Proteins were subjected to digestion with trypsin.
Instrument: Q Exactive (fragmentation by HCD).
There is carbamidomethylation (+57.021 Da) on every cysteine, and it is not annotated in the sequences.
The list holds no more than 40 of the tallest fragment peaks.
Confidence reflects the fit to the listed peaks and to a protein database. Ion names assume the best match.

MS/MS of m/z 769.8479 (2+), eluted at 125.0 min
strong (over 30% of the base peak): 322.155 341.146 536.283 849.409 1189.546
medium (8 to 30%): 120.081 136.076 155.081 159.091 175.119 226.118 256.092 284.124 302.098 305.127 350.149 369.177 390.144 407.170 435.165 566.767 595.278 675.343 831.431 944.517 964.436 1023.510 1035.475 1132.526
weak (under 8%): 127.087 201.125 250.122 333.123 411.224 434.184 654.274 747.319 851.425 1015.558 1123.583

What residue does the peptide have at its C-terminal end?
Arginine (R).

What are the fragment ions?
127.087 [internal GP-CO], 136.076 [imm(Y)], 155.081 [internal GP], 159.091 [imm(W)], 175.119 [y1], 226.118 [internal GPA], 284.124 [internal PAD], 322.155 [a2], 341.146 [internal GPAD], 350.149 [b2], 407.170 [b3], 536.283 [y4], 566.767 [y10²⁺], 595.278 [y11²⁺], 849.409 [y7], 964.436 [y8], 1035.475 [y9], 1132.526 [y10], 1189.546 [y11]

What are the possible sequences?
WYGPADPTDPTYR, 0.99

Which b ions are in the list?
b2 and b3.

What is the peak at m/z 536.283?
You are looking at y4 at m/z 536.283, which corresponds to the last 4 residues (PTYR), charge 1+.

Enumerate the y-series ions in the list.
y1, y4, y7, y8, y9, y10 and y11.